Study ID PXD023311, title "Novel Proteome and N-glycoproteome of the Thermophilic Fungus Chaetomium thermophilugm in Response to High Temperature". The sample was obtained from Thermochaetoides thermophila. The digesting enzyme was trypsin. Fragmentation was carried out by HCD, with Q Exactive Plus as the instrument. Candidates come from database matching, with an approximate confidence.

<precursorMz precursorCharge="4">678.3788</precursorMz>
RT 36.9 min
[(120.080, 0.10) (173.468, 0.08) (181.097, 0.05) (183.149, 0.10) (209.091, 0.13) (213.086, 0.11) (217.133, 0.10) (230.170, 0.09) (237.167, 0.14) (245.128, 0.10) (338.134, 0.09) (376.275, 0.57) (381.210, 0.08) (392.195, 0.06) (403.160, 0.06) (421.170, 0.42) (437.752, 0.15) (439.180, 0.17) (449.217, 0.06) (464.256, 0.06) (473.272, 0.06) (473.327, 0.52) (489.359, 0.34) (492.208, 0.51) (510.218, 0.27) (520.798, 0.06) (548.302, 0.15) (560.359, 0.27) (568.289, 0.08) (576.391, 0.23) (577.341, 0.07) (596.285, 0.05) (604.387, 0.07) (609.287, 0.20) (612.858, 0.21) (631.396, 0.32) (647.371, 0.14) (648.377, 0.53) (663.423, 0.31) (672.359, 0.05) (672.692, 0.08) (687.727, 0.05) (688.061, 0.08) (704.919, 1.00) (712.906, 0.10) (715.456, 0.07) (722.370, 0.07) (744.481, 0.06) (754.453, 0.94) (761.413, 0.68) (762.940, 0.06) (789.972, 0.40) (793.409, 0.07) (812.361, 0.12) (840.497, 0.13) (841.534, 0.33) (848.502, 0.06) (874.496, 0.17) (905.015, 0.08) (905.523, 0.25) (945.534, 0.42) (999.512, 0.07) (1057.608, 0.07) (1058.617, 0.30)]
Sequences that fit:
  [TMT6plex]-NGFVNLALPFFGFSEPIASPK[TMT6plex], very strong, 99%
Chemical formula: C125[13C]8H198N26[15N]2O32
Calculated mass: 2709.4936 Da
Error: -2.8 ppm
Backbone bonds with an ion: 13 of 20
Source protein: peptidylprolyl isomerase (CTHT_0030680, G0S447)
Position in protein: 1049-1069
Taxon: Chaetomium thermophilum
Precursor neutral mass: 2709.486 Da
Residues the ladder does not order: N1-F3, P9-F13, S14-E15
Annotation: b5 at 761.413, y1 at 376.275, y2 at 473.327, b7 at 945.534, internal GFSE at 421.170, y6 at 841.534, y4 at 631.396, b8 at 1058.617, y3 at 560.359, b6 at 874.496, b3 at 548.302, y2(2+) at 237.167, b4 at 647.371, Imm-F at 120.080, whole tag at 230.170, y8 at 1057.608, y5 at 744.481, y8-17(2+) at 520.798, internal PFFG at 449.217, internal PFF at 392.195, internal PFFGF at 596.285